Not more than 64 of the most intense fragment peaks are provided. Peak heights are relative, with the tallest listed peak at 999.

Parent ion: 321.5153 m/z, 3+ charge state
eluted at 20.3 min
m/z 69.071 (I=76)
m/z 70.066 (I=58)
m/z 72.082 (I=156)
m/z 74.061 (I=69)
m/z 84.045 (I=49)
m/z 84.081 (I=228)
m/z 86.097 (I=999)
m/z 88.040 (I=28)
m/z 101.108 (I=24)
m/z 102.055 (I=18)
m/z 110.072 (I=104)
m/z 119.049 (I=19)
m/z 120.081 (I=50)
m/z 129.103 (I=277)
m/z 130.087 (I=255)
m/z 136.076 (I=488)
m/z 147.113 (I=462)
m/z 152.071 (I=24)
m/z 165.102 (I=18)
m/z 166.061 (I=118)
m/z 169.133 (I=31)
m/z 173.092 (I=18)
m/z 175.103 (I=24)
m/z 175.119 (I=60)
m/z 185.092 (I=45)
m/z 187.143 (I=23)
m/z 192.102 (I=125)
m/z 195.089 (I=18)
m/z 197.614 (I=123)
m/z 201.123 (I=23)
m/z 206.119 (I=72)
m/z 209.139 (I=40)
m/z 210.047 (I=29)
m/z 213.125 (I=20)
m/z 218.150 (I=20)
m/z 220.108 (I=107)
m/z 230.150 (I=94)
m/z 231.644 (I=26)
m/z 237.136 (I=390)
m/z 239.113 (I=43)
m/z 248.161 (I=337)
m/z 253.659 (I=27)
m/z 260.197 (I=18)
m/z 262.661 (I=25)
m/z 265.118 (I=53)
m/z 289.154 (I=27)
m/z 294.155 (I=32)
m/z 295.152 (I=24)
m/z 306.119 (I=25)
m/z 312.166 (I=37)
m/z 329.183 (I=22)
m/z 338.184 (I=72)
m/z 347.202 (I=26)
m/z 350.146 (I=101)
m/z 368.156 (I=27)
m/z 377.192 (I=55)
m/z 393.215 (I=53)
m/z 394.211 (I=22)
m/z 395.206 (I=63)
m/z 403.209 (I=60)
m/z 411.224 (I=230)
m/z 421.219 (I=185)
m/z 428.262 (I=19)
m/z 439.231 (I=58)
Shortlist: {"VHTTIYTK": 0.99}
PTMs: none
Precursor mass error: +0.8 ppm
Share of listed intensity explained: 73%
Backbone bonds with an ion: 6 of 7
Order not shown by the fragments: V1-H2
What each peak is:
y1 147.11
y1²⁺ 74.06
y2 248.16
y3 411.22
y3²⁺ 206.12
y4²⁺ 262.66
b2 237.14
b3 338.18
b4 439.23
y1-H2O 129.10
y1-NH3 130.09
y2-H2O 230.15
y3-H2O 393.22
b4-H2O 421.22
a2 209.14
internal HT 239.11
internal YT 265.12
imm. V 72.08
imm. K-NH3 84.08
imm. L/I 86.10
imm. K 101.11
imm. H 110.07
imm. Y 136.08

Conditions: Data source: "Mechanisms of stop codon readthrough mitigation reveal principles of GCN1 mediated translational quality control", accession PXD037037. Organisms in this study: Caenorhabditis elegans and Homo sapiens. Protease: trypsin. Mass spectrometer Q Exactive HF, fragmentation HCD.